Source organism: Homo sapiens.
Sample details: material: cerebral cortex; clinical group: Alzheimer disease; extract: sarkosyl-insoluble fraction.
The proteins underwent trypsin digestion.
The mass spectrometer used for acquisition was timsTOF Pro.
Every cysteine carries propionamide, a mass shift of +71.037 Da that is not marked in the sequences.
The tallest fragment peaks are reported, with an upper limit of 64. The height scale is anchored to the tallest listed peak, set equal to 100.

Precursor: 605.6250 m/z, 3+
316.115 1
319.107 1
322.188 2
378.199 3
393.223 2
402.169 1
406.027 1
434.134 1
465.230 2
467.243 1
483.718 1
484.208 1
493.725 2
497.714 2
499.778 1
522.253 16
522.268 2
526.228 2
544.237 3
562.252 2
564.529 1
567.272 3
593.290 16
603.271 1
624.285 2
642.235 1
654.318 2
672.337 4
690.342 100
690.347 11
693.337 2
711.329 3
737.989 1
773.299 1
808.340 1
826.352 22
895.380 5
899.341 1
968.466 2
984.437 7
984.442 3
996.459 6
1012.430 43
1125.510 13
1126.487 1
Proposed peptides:
* LAHACGSDWIPAGSSGSK | 0.99
Modifications: only the fixed ones; Monoisotopic mass: 1813.8417 Da; Precursor mass error: +6.3 ppm; Share of listed intensity explained: 80%; Protein's organism: Homo sapiens; Order taken from the database: L1-H3, G6-S7, S15-K18
Labelled peaks:
690.342  y8
1012.430  b9
826.352  b8
522.253  y6
593.290  y7
1125.510  b10
984.437  a9
672.337  y8-H2O
567.272  b5
378.199  y4
711.329  b7
465.230  y5
322.188  b3
497.714  b9-H2O²⁺
393.223  b4
319.107  int CGS
434.134  int CGSD
808.340  b8-H2O